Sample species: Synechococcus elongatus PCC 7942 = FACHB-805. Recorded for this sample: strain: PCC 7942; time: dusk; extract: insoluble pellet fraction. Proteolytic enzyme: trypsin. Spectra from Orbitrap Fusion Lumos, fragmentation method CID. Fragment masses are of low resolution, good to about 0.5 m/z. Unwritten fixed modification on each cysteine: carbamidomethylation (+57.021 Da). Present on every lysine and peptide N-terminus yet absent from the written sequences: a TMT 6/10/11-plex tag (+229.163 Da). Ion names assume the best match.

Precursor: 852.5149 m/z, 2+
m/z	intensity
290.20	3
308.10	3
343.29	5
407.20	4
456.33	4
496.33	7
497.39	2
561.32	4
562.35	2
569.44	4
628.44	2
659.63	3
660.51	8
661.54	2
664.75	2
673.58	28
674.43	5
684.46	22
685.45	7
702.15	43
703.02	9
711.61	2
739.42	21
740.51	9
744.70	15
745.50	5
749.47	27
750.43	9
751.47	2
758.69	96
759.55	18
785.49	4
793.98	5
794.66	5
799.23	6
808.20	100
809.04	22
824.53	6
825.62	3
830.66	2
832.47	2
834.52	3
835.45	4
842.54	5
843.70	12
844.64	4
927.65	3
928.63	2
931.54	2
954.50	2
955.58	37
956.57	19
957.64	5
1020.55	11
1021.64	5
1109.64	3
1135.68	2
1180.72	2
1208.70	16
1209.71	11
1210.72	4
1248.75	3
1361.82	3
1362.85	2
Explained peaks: 496.33 [y5], 749.47 [y8 +PGV], 1020.55 [y11 +TGL], 1135.68 [y12 +D], 1248.75 [y13 +L], 1361.82 [y14 +I], 343.29 [b1 +L], 456.33 [b2 +I], 569.44 [b3 +L], 684.46 [b4 +D], 785.49 [b5 +T], 842.54 [b6 +G], 955.58 [b7 +L], 1109.64 [b9 +PG], 1208.70 [b10 +V], 673.58 [b11++ +H], 702.15 [b12++ +G], 758.69 [b13++ +L], 808.20 [b14++ +V], 824.53 [b6-H2O], 927.65 [a7], 843.70 [precursor-H2O++], 497.39 [y5 iso1], 685.45 [b4 iso1], 750.43 [y8 iso1], 825.62 [b6-H2O iso1], 956.57 [b7 iso1], 1021.64 [y11 iso1], 1209.71 [b10 iso1], 1362.85 [y14 iso1]
Match: LILDTGLPGVHGLVA, probability 0.99
Precursor error: -1.9 ppm; Precursor neutral mass: 1703.015 Da; Specificity: one end was not made by the enzyme; Order taken from the database: P8-G9